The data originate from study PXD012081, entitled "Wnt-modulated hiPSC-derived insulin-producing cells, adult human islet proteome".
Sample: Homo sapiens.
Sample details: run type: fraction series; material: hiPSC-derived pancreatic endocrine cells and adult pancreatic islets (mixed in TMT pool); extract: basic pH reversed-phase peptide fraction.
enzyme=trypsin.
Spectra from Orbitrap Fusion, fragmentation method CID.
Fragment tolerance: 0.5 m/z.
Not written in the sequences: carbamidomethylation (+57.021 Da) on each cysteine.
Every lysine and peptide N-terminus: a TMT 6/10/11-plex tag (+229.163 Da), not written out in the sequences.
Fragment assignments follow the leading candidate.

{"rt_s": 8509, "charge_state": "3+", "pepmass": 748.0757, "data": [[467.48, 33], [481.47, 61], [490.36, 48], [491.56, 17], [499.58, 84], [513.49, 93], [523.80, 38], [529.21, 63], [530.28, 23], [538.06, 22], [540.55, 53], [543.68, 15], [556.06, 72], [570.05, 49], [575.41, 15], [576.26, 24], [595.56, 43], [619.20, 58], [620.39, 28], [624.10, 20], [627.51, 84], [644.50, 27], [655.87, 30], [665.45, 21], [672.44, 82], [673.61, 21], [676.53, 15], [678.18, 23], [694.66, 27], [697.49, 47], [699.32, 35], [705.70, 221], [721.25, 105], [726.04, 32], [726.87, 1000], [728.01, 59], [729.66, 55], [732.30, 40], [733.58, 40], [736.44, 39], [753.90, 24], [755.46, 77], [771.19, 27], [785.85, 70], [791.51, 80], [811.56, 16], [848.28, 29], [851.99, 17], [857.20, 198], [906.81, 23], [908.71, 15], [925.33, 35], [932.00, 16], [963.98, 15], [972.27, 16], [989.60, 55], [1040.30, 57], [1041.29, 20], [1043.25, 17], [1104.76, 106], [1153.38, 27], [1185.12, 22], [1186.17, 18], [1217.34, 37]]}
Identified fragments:
- b7²⁺, 513.49
- y5, 575.41
- b9²⁺, 627.51
- b4, 644.50
- b10²⁺, 655.87
- y6, 672.44
- y6 isotope, 673.61
- y13²⁺, 726.87
- b5, 791.51
- y9, 989.60
- y10, 1104.76
Sequence: LTVTM[+15.9949]PHIDGM[+15.9949]LPVISTR - almost certain, 99%
Theoretical neutral mass: 2241.2064 Da; Matched intensity: 41%; Cleavages seen: 8 of 17; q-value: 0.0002; Protein match: FRAS1-related extracellular matrix protein 2 (FREM2, Q5SZK8); Measured neutral mass: 2241.205 Da; Residues the ladder does not order: L1-T4, P6-H7, M11-L12, V14-R18